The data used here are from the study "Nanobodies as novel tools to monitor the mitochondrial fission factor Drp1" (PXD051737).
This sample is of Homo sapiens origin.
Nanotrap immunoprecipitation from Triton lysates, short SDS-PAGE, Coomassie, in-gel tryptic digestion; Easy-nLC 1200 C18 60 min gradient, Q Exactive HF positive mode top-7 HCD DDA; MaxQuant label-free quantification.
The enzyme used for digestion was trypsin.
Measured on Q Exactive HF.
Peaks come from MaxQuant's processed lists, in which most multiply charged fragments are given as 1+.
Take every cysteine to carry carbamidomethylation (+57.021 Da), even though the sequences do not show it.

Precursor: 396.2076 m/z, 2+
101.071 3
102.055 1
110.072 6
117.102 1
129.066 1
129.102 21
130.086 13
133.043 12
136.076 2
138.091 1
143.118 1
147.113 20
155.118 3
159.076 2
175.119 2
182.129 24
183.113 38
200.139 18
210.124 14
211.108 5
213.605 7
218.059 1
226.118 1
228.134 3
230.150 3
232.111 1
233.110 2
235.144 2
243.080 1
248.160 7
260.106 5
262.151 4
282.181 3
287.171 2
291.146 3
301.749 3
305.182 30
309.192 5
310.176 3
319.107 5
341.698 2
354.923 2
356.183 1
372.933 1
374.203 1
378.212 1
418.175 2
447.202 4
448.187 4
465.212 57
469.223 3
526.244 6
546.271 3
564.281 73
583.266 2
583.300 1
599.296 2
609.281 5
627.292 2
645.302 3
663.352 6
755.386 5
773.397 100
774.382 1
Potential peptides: {"QVVCGTK": "99%"}
Formula: C32H58N10O11S | Monoisotopic mass: 790.4007 Da | Bonds covered: 6 of 6 | Observed mass: 790.401 Da
Annotation: y1 = 147.11, y2 = 248.16, y3 = 305.18, y4 = 465.21, y4++ = 233.11, y5 = 564.28, y6 = 663.35, b2 = 228.13, b6 = 645.30, y1-H2O = 129.10, y1-NH3 = 130.09, y2-H2O = 230.15, y3-H2O = 287.17, y4-H2O = 447.20, y4-NH3 = 448.19, y5-H2O = 546.27, b2-H2O = 210.12, b2-NH3 = 211.11, b3-H2O = 309.19, b3-NH3 = 310.18, b4-H2O = 469.22, b5-H2O = 526.24, b6-H2O = 627.29, a1 = 101.07, a2 = 200.14, internal GT = 159.08, internal CG = 218.06, internal VC-CO = 232.11, internal VC = 260.11, internal CGT = 319.11, internal VCGT = 418.18, imm. C(cam) = 133.04